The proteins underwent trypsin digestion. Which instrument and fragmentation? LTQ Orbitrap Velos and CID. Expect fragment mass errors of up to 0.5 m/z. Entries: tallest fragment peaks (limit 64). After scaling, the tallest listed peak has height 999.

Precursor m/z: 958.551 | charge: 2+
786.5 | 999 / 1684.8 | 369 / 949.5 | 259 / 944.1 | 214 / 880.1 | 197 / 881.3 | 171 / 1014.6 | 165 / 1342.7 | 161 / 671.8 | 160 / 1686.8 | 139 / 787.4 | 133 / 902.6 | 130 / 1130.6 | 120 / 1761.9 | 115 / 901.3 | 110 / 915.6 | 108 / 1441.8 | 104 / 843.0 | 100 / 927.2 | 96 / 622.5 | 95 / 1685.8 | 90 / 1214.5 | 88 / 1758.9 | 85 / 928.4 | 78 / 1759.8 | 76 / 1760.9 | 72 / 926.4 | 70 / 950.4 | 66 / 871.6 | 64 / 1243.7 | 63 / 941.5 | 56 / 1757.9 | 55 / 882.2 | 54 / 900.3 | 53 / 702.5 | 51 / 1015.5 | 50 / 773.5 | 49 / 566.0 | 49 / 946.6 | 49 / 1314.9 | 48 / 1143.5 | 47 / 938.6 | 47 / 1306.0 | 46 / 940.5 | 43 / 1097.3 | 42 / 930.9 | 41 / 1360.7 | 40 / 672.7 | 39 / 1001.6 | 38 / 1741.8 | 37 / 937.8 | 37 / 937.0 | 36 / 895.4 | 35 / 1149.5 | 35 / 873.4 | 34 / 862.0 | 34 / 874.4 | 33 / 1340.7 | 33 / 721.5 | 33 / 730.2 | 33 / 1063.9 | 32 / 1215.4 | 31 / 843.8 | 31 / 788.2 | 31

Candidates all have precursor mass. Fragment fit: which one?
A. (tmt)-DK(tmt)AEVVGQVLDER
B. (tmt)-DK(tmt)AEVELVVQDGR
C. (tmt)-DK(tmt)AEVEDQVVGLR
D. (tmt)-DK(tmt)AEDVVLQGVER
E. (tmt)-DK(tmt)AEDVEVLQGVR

Answer B: (tmt)-DK(tmt)AEVELVVQDGR. Series b and y, matched ions: 11 for A, 21 for B, 14 for C, 10 for D and 11 for E.

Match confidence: 0.99
Fragment ions: b7++ = 622.5, b2 = 702.5, b3 = 773.5, y7 = 786.5, y7 13C = 787.4, b11++ = 843.0, b4 = 902.6, y8 = 915.6, p-H2O++ = 949.5, b5 = 1001.6, y9 = 1014.6, y9 13C = 1015.5, b6 = 1130.6, y10 = 1143.5, y11 = 1214.5, y11 13C = 1215.4, b7 = 1243.7, a8 = 1314.9, b8 = 1342.7, b9 = 1441.8, b11 = 1684.8, b11 13C = 1685.8